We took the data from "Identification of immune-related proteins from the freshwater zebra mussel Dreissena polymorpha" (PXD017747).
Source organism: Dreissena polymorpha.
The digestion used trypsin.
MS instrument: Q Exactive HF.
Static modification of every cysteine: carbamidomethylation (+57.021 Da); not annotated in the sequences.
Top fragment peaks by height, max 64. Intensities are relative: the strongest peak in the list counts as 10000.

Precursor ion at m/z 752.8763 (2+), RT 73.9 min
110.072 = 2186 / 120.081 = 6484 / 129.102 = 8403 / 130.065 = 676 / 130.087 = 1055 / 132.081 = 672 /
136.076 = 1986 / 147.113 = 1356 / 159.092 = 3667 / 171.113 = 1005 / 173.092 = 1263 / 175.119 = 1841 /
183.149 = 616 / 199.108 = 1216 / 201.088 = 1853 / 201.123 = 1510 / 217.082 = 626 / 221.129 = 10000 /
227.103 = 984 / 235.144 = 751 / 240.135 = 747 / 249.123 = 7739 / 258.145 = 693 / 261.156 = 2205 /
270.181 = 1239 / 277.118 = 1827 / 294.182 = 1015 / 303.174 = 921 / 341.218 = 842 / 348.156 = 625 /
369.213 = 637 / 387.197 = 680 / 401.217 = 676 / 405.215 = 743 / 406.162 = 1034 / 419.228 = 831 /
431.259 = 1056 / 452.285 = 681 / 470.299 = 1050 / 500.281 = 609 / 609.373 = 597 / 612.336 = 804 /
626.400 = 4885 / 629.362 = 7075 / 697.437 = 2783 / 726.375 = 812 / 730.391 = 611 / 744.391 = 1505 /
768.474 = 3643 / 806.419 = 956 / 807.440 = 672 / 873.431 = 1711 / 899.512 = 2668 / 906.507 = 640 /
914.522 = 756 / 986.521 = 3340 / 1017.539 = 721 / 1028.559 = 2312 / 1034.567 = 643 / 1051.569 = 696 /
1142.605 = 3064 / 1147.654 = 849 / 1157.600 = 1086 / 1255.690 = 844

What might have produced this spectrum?
AEFEEMAAPLLQR (0.99)

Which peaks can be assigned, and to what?
immonium F: 120.081
a2: 173.092
y1: 175.119
b2: 201.088
AAP internal: 240.135
b3: 348.156
EFE internal: 406.162
PLLQ internal: 452.285
y5-NH3: 609.373
y5: 626.400
y6: 697.437
y7: 768.474
y8: 899.512
y9: 1028.559
y10: 1157.600
Likely co-fragmented peptide: TFIGVLEDPTGINK [z=2] - y1 147.113, b2 249.123, y2 261.156, b4 419.228, y4 431.259, y6 629.362, y7 744.391, y8 873.431, y9 986.521, y11 1142.605, y12 1255.690